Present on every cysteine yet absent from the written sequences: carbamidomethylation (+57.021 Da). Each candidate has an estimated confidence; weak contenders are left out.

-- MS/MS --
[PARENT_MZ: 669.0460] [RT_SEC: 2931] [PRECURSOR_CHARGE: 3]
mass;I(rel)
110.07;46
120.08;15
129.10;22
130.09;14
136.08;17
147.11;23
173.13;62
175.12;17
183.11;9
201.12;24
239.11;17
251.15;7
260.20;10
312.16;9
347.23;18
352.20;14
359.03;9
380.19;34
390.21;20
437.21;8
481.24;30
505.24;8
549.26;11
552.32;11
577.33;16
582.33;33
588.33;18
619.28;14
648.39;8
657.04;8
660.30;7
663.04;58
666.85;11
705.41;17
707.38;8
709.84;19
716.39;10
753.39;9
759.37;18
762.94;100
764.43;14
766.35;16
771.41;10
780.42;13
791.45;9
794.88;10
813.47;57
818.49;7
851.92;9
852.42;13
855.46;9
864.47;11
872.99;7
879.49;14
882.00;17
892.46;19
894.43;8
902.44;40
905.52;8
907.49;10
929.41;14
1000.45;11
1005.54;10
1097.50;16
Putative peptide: (+42.01)-SLHTPSLRPSDVVQVSLK (0.99)
Modifications: acetylation on the N-terminus
Molecular formula: C88H149N25O28
Theoretical neutral mass: 2004.1004 Da
Matched intensity: 58%
Measured neutral mass: 2004.116 Da
Fragment ions:
  762.94 y14²⁺
  173.13 SL-CO internal
  663.04 precursor-H2O³⁺
  813.47 y15²⁺
  110.07 imm(H)
  380.19 b3
  481.24 b4
  201.12 SL internal
  147.11 y1
  129.10 y1-H2O
  347.23 y3
  588.33 y16³⁺
  239.11 HT internal
  882.00 y16²⁺
  705.41 y13-H2O²⁺
  130.09 y1-NH3
  352.20 a3
  780.42 b14²⁺
  864.47 b16-H2O²⁺
  666.85 b12²⁺
  771.41 b14-H2O²⁺
  716.39 b13²⁺
  260.20 y2
  183.11 SL-H2O internal
  707.38 b13-H2O²⁺
  872.99 y16-H2O²⁺
  251.15 LH internal

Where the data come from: Source species: Homo sapiens. Peptides were produced with trypsin as the protease. Ion dissociation was performed by HCD.